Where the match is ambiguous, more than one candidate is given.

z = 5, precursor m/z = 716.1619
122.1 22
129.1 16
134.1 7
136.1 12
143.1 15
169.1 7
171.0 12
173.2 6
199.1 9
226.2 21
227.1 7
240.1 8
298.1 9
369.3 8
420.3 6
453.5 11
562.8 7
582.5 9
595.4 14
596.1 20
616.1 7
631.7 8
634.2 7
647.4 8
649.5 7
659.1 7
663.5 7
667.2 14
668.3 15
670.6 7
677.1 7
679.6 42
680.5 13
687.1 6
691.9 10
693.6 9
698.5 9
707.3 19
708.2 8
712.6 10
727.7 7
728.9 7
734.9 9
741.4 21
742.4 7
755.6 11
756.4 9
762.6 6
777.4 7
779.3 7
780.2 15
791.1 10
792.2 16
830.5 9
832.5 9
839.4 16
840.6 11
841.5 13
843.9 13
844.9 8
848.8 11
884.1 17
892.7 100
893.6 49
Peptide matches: unidentified
Observed mass: 3575.773 Da

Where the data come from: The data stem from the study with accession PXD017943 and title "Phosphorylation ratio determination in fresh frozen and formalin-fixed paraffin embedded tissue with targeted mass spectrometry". The sample derives from Homo sapiens. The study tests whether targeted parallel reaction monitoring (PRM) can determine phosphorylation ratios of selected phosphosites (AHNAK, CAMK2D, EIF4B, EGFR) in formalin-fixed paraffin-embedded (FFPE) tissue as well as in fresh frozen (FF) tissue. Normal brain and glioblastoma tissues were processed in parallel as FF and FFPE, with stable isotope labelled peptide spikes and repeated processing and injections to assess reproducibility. The instrument in this experiment was Orbitrap Fusion Lumos. Fragment tolerance: 0.5 m/z.